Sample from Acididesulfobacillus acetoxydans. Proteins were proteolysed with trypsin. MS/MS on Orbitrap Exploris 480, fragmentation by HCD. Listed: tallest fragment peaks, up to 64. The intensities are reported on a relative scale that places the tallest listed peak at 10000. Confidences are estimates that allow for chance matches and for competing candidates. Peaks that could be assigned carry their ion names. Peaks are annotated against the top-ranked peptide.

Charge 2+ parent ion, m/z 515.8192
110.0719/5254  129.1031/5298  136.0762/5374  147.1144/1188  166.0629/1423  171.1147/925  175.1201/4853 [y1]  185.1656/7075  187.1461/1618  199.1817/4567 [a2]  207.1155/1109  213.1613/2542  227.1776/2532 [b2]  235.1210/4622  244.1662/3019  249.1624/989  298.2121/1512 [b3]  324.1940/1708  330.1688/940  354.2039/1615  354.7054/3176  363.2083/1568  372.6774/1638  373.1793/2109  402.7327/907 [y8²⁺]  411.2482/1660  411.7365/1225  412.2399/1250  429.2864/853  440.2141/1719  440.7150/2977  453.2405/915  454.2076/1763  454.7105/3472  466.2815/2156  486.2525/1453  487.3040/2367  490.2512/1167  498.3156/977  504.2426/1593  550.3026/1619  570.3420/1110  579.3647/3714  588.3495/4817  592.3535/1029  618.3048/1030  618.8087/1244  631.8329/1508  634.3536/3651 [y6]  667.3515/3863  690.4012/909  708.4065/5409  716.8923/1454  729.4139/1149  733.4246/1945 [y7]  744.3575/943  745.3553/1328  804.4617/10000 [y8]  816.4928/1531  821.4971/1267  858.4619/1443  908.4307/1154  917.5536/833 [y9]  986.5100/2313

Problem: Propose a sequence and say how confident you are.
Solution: IIAVGTTVTR
Confidence: high, 99%

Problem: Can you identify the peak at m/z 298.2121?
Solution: The signal at m/z 298.2121 is annotated b3: the first 3 residues (IIA), charge 1+.

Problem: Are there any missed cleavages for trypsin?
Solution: Missed cleavages: none.